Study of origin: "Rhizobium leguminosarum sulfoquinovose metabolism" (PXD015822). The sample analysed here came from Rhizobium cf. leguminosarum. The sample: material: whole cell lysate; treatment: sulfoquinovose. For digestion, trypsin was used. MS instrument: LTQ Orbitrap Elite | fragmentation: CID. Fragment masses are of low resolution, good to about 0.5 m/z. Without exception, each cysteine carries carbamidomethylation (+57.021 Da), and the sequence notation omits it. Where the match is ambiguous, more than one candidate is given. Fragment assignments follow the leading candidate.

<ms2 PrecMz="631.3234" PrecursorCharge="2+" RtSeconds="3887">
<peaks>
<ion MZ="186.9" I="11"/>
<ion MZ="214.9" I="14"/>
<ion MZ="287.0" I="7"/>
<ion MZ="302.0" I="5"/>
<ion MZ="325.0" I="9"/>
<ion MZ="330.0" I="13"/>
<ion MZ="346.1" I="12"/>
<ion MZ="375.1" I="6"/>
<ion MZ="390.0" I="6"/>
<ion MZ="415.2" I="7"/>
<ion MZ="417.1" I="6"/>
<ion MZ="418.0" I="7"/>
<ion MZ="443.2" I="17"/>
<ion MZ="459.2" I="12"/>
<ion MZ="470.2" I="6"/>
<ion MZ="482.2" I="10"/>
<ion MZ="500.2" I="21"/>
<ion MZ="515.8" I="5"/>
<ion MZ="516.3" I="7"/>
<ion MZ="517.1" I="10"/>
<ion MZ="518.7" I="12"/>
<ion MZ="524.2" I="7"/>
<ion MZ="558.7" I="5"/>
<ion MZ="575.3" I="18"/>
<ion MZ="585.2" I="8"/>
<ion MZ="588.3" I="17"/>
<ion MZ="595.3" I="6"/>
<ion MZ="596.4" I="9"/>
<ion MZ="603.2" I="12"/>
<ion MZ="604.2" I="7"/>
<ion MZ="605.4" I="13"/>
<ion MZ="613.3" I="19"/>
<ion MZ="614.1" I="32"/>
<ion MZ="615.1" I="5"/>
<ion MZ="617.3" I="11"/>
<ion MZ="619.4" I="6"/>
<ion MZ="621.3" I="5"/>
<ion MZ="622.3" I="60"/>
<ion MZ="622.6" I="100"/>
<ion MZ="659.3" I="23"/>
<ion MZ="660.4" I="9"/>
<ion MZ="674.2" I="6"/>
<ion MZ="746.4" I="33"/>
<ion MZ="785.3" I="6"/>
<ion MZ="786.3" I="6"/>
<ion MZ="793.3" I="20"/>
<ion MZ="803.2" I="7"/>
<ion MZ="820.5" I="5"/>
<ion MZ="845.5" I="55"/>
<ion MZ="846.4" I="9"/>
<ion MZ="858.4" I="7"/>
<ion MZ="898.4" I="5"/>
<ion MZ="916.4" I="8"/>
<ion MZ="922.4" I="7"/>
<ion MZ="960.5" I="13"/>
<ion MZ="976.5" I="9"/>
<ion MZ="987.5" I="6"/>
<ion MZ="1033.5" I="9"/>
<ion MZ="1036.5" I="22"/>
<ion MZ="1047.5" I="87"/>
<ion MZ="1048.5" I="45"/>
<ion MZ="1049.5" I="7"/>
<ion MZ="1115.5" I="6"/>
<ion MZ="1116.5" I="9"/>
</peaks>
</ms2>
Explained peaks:
ion	m/z
prec-H2O++	622.6
y9	1047.5
y7	845.5
y9 isotope	1048.5
y6	659.3
a5	575.3
y5	588.3
y8	960.5
y4	459.2
y3	346.1
b5	603.2
y7 isotope	846.4
y6 isotope	660.4
b5-H2O	585.2
b8	916.4
b7	803.2
y9++	524.2
b10	1115.5
b7-NH3	786.3
b7-H2O	785.3
b9	987.5
b6	674.2
b4	417.1
b3	302.0
b8-H2O	898.4
Rank 1: TLSDWAELAQK
Probability correct: 0.99
Modified residues: none; Calculated monoisotopic mass: 1260.6350 Da; Precursor mass error: -2.2 ppm; Intensity explained: 51%; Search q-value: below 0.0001; Order taken from the database: T1-L2